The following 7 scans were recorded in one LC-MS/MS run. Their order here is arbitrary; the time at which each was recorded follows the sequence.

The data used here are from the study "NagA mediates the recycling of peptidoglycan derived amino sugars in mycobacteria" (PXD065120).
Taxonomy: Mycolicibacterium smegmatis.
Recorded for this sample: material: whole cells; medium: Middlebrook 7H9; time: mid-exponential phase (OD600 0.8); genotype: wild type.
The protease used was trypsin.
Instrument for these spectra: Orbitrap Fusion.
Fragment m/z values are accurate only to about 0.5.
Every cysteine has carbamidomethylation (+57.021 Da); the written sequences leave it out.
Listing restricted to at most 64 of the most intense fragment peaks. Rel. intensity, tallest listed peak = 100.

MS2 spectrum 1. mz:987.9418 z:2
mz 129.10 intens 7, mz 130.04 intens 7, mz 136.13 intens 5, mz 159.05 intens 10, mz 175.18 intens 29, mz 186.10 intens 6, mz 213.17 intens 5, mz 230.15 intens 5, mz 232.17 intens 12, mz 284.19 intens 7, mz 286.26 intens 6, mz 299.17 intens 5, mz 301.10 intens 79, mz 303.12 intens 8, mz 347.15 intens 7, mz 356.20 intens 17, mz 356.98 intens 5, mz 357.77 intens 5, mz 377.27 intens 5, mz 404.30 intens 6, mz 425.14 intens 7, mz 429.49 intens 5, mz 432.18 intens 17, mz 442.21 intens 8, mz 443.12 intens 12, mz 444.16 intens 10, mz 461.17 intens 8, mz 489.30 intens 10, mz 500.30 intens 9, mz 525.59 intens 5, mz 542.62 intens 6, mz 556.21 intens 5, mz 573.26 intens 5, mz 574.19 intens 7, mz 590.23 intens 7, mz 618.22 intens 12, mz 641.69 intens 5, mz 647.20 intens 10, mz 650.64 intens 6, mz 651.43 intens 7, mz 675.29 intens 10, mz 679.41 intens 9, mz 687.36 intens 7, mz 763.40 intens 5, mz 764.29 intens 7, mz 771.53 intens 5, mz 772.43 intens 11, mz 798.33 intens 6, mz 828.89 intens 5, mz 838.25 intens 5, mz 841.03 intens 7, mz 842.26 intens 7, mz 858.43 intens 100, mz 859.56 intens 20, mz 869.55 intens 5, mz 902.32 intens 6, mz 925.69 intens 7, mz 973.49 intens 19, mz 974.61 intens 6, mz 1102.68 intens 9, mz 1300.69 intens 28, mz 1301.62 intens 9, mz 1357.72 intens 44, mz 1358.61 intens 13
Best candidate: ANDMWGPTEDPNSAWKR [99%]
Peak assignments: 858.43 (y7) | 301.10 (b3) | 1357.72 (y12) | 175.18 (y1) | 1300.69 (y11) | 859.56 (y7+i) | 973.49 (y8) | 432.18 (b4) | 1358.61 (y12+i) | 618.22 (b5) | 772.43 (b7 or y13^2) | 489.30 (y3) | 159.05 (imm. W) | 647.20 (a6 or y5) | 675.29 (b6) | 679.41 (y12^2) | 1301.62 (y11+i) | 1102.68 (y9) | 303.12 (y2) | 284.19 (b3-NH3) | 590.23 (a5) | 974.61 (y8+i) | 186.10 (b2) | 286.26 (y2-NH3) | 404.30 (a4) | 763.40 (y13-H2O^2)
Recorded at 53.6 min

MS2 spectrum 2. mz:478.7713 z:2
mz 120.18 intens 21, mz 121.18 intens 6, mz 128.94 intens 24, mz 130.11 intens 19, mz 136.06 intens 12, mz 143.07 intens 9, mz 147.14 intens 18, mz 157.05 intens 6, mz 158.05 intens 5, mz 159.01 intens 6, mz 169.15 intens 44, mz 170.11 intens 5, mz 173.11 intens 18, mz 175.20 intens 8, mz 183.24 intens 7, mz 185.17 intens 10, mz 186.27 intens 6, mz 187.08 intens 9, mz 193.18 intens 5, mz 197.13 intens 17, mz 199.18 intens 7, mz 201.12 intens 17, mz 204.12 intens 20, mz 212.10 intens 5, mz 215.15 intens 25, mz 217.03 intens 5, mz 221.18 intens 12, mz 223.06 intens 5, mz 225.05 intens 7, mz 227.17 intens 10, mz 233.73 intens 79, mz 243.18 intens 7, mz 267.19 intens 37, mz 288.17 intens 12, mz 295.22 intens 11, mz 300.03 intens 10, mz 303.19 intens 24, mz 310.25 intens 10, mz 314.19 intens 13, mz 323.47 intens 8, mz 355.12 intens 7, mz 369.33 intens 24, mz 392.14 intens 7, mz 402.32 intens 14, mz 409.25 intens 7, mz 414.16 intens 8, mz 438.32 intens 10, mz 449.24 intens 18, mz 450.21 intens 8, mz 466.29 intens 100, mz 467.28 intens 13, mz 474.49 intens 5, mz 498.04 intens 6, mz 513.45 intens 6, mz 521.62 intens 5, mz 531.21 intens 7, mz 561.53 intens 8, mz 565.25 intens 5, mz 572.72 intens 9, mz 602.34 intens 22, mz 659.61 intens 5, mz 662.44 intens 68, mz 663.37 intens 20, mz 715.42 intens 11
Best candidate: FFPVPPPR [99%]
Peak assignments: 466.29 (y4) | 233.73 (y4^2) | 662.44 (y6) | 267.19 (a2) | 369.33 (y3) | 663.37 (y6+i) | 449.24 (y4-NH3) | 467.28 (y4+i) | 295.22 (b2) | 175.20 (y1) | 392.14 (b3) | 157.05 (y1-H2O) | 565.25 (y5)
Recorded at 54.1 min

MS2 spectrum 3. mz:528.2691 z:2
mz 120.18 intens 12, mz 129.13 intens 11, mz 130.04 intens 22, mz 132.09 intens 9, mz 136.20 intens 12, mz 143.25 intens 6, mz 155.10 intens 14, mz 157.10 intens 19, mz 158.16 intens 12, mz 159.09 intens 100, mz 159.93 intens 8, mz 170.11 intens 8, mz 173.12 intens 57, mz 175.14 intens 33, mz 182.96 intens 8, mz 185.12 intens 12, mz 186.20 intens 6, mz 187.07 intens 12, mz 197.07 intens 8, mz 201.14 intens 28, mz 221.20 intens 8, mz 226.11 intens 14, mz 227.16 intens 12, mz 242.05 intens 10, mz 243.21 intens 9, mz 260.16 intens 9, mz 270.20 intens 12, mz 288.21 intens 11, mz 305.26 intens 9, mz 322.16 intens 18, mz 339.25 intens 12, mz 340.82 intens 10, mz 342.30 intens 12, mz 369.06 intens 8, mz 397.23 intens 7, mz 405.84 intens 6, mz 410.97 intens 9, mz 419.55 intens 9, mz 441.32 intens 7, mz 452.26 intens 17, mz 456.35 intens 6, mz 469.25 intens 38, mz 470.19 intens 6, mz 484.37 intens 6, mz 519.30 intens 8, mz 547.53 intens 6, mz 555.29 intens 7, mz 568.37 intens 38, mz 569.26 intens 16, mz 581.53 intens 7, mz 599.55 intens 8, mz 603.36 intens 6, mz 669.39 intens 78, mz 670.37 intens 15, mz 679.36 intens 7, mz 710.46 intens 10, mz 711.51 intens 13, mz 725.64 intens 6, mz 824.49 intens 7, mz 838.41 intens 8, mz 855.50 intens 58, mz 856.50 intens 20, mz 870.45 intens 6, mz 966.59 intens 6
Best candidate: AEWTVFFR [99%]
Peak assignments: 159.09 (imm. W) | 669.39 (y5) | 855.50 (y6) | 173.12 (a2) | 469.25 (y3) | 568.37 (y4) | 175.14 (y1) | 201.14 (b2) | 856.50 (y6+i) | 157.10 (y1-H2O) | 322.16 (y2) | 452.26 (y3-NH3) | 670.37 (y5+i) | 120.18 (imm. F) | 305.26 (y2-NH3) | 838.41 (y6-NH3) | 369.06 (b3-H2O) | 519.30 (p-H2O^2) | 182.96 (b2-H2O) | 966.59 (y7-H2O)
Recorded at 86.3 min

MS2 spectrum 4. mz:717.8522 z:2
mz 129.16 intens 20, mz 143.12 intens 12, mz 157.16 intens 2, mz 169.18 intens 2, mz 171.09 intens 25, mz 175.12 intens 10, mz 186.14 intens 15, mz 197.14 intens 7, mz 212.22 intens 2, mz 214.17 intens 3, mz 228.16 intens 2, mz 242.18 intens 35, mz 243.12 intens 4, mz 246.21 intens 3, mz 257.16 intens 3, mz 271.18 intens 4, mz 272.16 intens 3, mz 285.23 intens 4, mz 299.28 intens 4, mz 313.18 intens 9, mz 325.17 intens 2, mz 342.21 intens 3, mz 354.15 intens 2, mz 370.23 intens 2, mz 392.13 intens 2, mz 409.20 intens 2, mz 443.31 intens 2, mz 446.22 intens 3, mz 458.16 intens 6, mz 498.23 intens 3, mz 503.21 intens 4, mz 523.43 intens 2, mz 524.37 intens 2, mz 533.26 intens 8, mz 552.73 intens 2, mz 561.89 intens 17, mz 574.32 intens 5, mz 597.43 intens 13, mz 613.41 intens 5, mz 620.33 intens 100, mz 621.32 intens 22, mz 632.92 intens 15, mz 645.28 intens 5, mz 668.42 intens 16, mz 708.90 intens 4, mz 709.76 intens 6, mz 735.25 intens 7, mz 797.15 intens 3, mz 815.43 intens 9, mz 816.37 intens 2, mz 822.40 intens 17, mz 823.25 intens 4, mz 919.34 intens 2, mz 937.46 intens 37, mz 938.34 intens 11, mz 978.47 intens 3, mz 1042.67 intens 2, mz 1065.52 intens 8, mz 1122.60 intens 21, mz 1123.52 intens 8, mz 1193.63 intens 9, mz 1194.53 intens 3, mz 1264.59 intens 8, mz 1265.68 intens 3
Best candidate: VAAAGKDSDPNYAR [99%]
Peak assignments: 620.33 (y5) | 937.46 (y8) | 242.18 (b3) | 171.09 (b2) | 621.32 (y5+i) | 1122.60 (y10) | 561.89 (y10^2) | 822.40 (y7) | 668.42 (y13^2) | 632.92 (y12^2) | 597.43 (y11^2) | 143.12 (a2) | 938.34 (y8+i) | 175.12 (y1) | 1193.63 (y11) | 313.18 (b4) | 815.43 (b9) | 1123.52 (y10+i) | 1264.59 (y12) | 533.26 (y9^2) | 1065.52 (y9) | 735.25 (y6) | 613.41 (b7) | 823.25 (y7+i) | 708.90 (p-H2O^2) | 285.23 (a4) | 342.21 (a5) | 1194.53 (y11+i) | 246.21 (y2) | 498.23 (b6) | 214.17 (a3) | 1265.68 (y12+i) | 409.20 (y3) | 816.37 (b9+i) | 392.13 (y3-NH3) | 228.16 (y2-H2O) | 370.23 (b5) | 157.16 (y1-H2O)
Recorded at 19.9 min

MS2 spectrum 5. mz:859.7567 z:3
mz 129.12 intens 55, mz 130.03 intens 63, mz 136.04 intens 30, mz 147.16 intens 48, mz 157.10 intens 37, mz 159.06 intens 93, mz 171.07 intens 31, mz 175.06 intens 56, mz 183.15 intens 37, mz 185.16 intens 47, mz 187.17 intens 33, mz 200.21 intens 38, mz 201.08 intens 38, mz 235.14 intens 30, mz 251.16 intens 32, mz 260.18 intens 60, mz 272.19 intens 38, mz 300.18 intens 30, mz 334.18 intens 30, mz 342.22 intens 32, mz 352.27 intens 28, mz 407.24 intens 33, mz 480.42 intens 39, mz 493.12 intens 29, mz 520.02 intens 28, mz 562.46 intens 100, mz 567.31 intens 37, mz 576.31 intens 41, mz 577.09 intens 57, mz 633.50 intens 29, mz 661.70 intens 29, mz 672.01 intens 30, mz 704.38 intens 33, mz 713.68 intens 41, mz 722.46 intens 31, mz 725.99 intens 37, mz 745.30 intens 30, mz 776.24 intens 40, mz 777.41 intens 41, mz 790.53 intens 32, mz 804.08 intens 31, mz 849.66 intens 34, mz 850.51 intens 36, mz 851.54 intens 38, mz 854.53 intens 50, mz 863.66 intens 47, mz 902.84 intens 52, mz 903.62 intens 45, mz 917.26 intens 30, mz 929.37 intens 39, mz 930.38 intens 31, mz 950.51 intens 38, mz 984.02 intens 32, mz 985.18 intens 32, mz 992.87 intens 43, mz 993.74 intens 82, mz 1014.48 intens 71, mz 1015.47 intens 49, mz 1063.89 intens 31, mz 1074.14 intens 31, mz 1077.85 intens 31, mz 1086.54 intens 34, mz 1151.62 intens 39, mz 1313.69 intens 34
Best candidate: LASVARDEGDHLGEQFMQWFLK [99%]
Peak assignments: 159.06 (imm. W) | 1014.48 (b10) | 260.18 (y2) | 129.12 (y1-H2O) | 1015.47 (b10+i) | 147.16 (y1) | 863.66 (b16^2) | 185.16 (b2) | 992.87 (b18^2) | 576.31 (b11^2 or b16^3) | 1151.62 (b11) | 929.37 (b17^2) | 272.19 (b3) | 157.10 (a2) | 725.99 (b14^2) | 1313.69 (y10) | 407.24 (y3) | 300.18 (b6^2) | 661.70 (b13^2) | 352.27 (y5-H2O^2)
Recorded at 101.5 min

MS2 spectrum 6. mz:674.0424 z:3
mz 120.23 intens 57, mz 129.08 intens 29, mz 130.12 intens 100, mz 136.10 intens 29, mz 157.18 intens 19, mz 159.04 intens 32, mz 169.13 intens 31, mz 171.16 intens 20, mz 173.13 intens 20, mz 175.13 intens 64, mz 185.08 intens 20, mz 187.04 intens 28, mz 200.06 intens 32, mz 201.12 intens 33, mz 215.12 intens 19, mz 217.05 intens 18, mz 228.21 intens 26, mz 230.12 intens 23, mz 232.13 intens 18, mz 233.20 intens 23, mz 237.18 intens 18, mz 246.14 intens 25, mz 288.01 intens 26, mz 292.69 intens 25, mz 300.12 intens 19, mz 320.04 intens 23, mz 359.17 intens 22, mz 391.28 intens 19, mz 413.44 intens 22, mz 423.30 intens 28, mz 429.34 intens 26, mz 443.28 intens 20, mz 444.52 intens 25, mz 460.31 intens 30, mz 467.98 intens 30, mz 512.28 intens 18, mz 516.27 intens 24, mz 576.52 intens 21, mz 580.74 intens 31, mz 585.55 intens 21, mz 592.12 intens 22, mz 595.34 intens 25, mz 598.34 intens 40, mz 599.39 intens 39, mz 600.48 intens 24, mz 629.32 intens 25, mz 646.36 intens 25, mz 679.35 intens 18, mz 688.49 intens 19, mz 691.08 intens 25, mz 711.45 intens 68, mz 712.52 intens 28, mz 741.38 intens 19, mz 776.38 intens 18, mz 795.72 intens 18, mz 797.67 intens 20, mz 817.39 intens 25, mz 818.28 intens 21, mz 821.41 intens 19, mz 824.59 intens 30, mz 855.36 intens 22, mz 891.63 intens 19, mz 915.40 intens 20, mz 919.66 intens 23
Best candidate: SSHTWFVLTHLLGLPGVR [99%]
Peak assignments: 711.45 (y7) | 175.13 (y1 or b2) | 120.23 (imm. F) | 598.34 (y6) | 159.04 (imm. W) | 824.59 (y8) | 423.30 (b7^2) | 712.52 (y7+i) | 817.39 (a7) | 646.36 (b11-H2O^2) | 855.36 (y15^2)
Recorded at 101.0 min

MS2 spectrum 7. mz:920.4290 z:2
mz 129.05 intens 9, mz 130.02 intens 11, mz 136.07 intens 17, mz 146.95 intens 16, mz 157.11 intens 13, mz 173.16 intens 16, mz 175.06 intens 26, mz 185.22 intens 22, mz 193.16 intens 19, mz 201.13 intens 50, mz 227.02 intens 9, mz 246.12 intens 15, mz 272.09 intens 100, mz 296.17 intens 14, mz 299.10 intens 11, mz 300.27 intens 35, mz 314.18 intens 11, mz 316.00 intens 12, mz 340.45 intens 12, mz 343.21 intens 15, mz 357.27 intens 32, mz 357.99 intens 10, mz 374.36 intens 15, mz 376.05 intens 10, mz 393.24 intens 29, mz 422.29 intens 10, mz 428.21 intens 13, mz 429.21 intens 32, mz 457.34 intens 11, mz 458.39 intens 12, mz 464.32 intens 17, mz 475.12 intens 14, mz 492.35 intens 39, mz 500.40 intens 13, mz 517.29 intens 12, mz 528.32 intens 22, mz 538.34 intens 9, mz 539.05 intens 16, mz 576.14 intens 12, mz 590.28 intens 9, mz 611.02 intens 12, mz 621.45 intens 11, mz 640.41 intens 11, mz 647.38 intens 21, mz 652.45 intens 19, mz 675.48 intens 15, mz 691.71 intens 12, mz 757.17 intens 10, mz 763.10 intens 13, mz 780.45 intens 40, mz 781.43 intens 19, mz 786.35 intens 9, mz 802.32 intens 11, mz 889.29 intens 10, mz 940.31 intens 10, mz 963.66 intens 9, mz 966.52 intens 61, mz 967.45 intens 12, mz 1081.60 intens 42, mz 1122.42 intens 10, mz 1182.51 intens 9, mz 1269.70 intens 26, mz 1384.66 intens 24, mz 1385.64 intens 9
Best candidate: AEALADSTDWGATSAAFR [98%]
Peak assignments: 272.09 (b3) | 966.52 (y9) | 201.13 (b2) | 1081.60 (y10) | 780.45 (y8) | 357.27 (a4) | 393.24 (y3) | 1269.70 (y12) | 175.06 (y1) | 1384.66 (y13) | 652.45 (y6) | 781.43 (y8+i) | 464.32 (y4) | 173.16 (a2) | 428.21 (a5) | 157.11 (y1-H2O) | 967.45 (y9+i) | 640.41 (b7-H2O) | 1385.64 (y13+i) | 1182.51 (y11)
Recorded at 74.1 min